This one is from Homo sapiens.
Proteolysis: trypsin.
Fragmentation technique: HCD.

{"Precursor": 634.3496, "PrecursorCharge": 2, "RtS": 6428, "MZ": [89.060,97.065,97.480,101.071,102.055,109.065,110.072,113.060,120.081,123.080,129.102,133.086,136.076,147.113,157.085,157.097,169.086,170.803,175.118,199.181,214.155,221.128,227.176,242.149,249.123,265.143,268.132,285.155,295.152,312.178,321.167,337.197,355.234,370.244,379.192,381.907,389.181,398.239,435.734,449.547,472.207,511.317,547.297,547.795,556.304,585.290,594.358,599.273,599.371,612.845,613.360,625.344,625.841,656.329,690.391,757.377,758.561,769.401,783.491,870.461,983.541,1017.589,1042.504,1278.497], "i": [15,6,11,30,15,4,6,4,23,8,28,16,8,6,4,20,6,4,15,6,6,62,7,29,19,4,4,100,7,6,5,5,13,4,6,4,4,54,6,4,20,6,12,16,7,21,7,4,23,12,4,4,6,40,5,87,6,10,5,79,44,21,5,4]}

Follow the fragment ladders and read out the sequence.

A precursor at m/z 634.3496 with charge 2+ means a neutral mass of 1266.685 Da.

Here is the y series, read from the C-terminus and starting from water plus a proton (19.018):
y1 175.118: +156.100 = R
y2 312.178: +137.060 = H
y3 472.207: +160.029 = C(+57.02)
y4 585.290: +113.083 = L/I
y5 656.329: +71.039 = A
y6 757.377: +101.048 = T
y7 870.461: +113.084 = L/I
y8 983.541: +113.080 = L/I
From the last y ion to the whole peptide (MH+): 284.15 = tentatively Q + R, order unknown

b ladder from the N-terminus, baseline proton = 1.007:
b? 157.097: +156.090 = tentatively R, or G + V, order unknown
b? 285.155: +128.058 = Q
b? 398.239: +113.084 = L/I
b? 511.317: +113.078 = L/I

These singly charged ions give only part of the sequence: [156.090 Da]QLLTALC[+57.0215]HR. Read L as L or I.

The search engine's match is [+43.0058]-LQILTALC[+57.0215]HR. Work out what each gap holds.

156.090: [+43.0058]-L, 156.090 by calculation
The peptide's calculated mass is 1266.687 Da.

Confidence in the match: firm
Matched peaks: 101.071 -> Q immonium | 110.072 -> H immonium | 129.102 -> a1 | 157.097 -> b1 | 175.118 -> y1 | 199.181 -> internal IL-CO | 214.155 -> internal QI-CO | 227.176 -> internal IL | 242.149 -> internal QI | 268.132 -> b2-NH3 | 285.155 -> b2 | 295.152 -> y2-NH3 | 312.178 -> y2 | 355.234 -> internal QIL | 370.244 -> a3 | 379.192 -> y6++ | 398.239 -> b3 | 435.734 -> y7++ | 472.207 -> y3 | 511.317 -> b4 | 547.297 -> b9++ | 547.795 -> y9-NH3++ | 556.304 -> y9++ | 585.290 -> y4 | 594.358 -> b5-H2O | 625.344 -> precursor-H2O++ | 625.841 -> precursor-NH3++ | 656.329 -> y5 | 757.377 -> y6 | 870.461 -> y7 | 983.541 -> y8